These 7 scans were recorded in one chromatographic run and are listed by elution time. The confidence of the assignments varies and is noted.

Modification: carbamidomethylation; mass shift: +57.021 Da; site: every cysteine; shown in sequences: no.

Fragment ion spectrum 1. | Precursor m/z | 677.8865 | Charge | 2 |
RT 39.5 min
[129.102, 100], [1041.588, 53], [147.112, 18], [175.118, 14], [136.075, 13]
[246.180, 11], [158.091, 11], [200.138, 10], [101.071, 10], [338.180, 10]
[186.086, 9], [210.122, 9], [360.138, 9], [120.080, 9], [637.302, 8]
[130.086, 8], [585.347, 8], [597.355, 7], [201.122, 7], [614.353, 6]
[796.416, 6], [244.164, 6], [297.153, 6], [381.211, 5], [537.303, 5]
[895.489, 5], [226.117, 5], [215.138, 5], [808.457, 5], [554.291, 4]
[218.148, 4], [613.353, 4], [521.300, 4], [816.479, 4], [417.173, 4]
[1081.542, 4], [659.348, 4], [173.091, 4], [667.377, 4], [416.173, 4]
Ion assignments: no assignments
First choice: no confident match
Observed mass: 1353.758 Da

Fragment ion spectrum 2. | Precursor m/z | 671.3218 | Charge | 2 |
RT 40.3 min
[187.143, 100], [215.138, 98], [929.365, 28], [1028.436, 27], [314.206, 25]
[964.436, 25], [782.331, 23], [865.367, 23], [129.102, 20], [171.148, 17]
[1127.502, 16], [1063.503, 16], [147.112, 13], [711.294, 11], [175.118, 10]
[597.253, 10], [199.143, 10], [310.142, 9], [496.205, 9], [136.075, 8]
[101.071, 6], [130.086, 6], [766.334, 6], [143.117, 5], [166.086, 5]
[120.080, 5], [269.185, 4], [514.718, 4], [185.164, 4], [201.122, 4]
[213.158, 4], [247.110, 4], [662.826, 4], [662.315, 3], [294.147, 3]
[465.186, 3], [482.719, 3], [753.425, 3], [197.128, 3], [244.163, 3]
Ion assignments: 147.112 -> y1+ +K | 310.142 -> y2+ +M[Dioxidation] | 496.205 -> y4+ +GE | 597.253 -> y5+ +T | 711.294 -> y6+ +N | 782.331 -> y7+ +A | 929.365 -> y8+ +M[Oxidation] | 465.186 -> y8++ | 1028.436 -> y9+ +V | 514.718 -> y9++ | 1127.502 -> y10+ +V | 215.138 -> b2+ +TL | 314.206 -> b3+ +V | 129.102 -> y1-H2O+ | 130.086 -> y1-NH3+ | 865.367 -> y8-CH4SO+ | 964.436 -> y9-CH4SO+ | 482.719 -> y9-CH4SO++ | 1063.503 -> y10-CH4SO+ | 197.128 -> b2-H2O+ | 187.143 -> a2+ | 662.315 -> prec-H2O++ | 171.148 -> int. VV-CO | 185.164 -> int. LV-CO | 199.143 -> int. VV | 213.158 -> int. LV | 247.110 -> int. VM[Oxidation]
First choice: TLVVM[Oxidation]ANTGEM[Dioxidation]K
Assignment confidence: highly likely
Not ruled out: none found
Error: -1.9 ppm
Intensity explained: 89%
Observed mass: 1340.629 Da

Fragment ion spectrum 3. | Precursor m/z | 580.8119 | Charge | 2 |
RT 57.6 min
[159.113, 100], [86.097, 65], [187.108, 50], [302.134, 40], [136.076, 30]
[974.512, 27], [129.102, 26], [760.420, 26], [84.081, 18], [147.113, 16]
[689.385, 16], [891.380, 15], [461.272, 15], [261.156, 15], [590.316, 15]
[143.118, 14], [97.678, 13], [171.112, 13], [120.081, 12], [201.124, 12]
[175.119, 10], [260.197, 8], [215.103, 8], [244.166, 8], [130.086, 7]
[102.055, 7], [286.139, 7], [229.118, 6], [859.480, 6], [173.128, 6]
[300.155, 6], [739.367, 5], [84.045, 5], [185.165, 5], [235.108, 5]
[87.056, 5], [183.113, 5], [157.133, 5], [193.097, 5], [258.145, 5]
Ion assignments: 147.113 -> y1+ +K | 261.156 -> y2+ +N | 461.272 -> y4+ +SL | 590.316 -> y5+ +E | 689.385 -> y6+ +V | 760.420 -> y7+ +A | 859.480 -> y8+ +V | 974.512 -> y9+ +D | 187.108 -> b2+ +SV | 302.134 -> b3+ +D | 129.102 -> y1-H2O+ | 130.086 -> y1-NH3+ | 159.113 -> a2+ | 143.118 -> int. VA-CO | 171.112 -> int. VA | 173.128 -> int. SL-CO | 183.113 -> int. SL-H2O | 201.124 -> int. SL | 215.103 -> int. VD | 229.118 -> int. VE | 286.139 -> int. DVA | 300.155 -> int. AVE | 84.045 -> Imm-E-H2O | 84.081 -> Imm-K-NH3 | 86.097 -> Imm-L/I | 87.056 -> Imm-N | 102.055 -> Imm-E
First choice: SVDVAVESLNK
Assignment confidence: almost certain
Not ruled out: none found
Error: +0.7 ppm
Intensity explained: 81%
Observed mass: 1159.609 Da

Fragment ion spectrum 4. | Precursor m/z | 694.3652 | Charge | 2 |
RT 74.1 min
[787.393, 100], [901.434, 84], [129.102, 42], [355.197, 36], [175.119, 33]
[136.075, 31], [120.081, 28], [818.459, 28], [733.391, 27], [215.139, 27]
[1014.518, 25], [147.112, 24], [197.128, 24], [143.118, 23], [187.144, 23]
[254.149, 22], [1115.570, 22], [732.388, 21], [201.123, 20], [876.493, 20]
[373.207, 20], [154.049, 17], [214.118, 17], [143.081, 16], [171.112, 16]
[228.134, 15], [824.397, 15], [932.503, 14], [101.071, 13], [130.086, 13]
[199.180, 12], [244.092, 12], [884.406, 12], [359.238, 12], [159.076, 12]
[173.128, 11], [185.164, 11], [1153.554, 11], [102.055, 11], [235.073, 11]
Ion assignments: 175.119 -> y1+ +R | 359.238 -> y3+ +AL | 787.393 -> y7+ | 901.434 -> y8+ +N | 1014.518 -> y9+ +I | 1115.570 -> y10+ +T | 159.076 -> b2+ +GT | 373.207 -> b4+ +IT | 884.406 -> y8-NH3+ | 254.149 -> b3-H2O+ | 355.197 -> b4-H2O+ | 187.144 -> int. TI-CO | 197.128 -> int. TI-H2O | 215.139 -> int. TI | 228.134 -> int. IN | 102.055 -> Imm-E
First choice: GTITINPSEDALR via the M+1 peak
Assignment confidence: almost certain
Not ruled out: none found
Intensity explained: 51%
Observed mass: 1386.716 Da (M+1 peak)

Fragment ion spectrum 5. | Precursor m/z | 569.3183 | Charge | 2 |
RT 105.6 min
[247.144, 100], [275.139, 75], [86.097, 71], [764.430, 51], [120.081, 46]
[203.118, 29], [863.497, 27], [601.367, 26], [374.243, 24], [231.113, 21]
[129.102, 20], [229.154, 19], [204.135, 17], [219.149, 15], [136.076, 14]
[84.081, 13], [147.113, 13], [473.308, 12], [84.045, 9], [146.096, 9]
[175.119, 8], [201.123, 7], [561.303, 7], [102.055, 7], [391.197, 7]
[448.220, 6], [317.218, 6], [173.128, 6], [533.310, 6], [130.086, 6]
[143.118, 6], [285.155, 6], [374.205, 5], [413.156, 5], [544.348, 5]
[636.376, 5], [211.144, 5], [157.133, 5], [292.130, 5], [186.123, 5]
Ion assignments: 147.113 -> y1+ +K | 204.135 -> y2+ +G | 317.218 -> y3+ +I | 374.243 -> y4+ +G | 473.308 -> y5+ +V | 544.348 -> y6+ +A | 601.367 -> y7+ +G | 764.430 -> y8+ +Y | 863.497 -> y9+ +V | 275.139 -> b2+ +[Delta:H(2)C(2)]-TF | 374.205 -> b3+ +V | 129.102 -> y1-H2O+ | 130.086 -> y1-NH3+ | 186.123 -> y2-H2O+ | 247.144 -> a2+ | 285.155 -> int. GAVG | 292.130 -> int. YGA | 391.197 -> int. VYGA | 84.081 -> Imm-K-NH3 | 86.097 -> Imm-L/I | 120.081 -> Imm-F | 136.076 -> Imm-Y
First choice: [Delta:H(2)C(2)]-TFVYGAVGIGK
Assignment confidence: more likely than not
Not ruled out: none found
Observed mass: 1136.622 Da

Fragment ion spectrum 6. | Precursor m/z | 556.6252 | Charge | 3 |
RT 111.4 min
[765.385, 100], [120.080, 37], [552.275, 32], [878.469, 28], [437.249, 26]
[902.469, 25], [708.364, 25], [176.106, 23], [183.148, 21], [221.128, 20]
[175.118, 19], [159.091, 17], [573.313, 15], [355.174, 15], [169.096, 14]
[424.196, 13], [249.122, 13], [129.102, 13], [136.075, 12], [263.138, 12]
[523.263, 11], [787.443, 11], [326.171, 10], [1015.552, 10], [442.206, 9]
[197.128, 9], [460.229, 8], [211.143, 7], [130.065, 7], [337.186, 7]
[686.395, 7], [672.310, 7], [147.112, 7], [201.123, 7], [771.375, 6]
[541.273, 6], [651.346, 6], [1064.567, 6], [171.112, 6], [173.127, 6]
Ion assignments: 175.118 -> y1+ +R | 437.249 -> y3+ +YV | 552.275 -> y4+ +D | 651.346 -> y5+ +V | 708.364 -> y6+ +G | 765.385 -> y7+ +G | 878.469 -> y8+ +I | 1064.567 -> y10+ +SV | 249.122 -> b2+ +FT | 902.469 -> b8+ | 672.310 -> b6-H2O+ | 771.375 -> b7-H2O+ | 221.128 -> a2+ | 169.096 -> int. PA | 171.112 -> int. IG | 263.138 -> int. YV | 355.174 -> int. PAW | 442.206 -> int. PAWS | 541.273 -> int. PAWSV | 120.080 -> Imm-F | 136.075 -> Imm-Y | 159.091 -> Imm-W
First choice: FTPAWSVIGGVDYVR via the M+1 peak
Assignment confidence: almost certain
Not ruled out: none found
Intensity explained: 70%
Observed mass: 1666.854 Da (M+1 peak)

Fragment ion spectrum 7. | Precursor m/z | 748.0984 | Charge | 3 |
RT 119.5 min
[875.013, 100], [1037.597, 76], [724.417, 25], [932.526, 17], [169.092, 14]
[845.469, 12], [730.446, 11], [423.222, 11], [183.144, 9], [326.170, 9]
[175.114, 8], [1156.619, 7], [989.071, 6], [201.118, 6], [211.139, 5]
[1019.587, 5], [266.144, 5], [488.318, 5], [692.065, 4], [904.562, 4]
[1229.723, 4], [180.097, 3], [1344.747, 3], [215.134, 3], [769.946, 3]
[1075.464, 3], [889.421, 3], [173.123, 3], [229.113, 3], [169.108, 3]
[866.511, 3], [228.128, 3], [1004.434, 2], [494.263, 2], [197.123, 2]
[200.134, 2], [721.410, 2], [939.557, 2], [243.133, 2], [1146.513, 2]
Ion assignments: no assignments
First choice: no peptide assigned
Observed mass: 2241.273 Da

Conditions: Protein digestion was performed with trypsin. Fragmentation was carried out by HCD, with Q Exactive Plus as the instrument.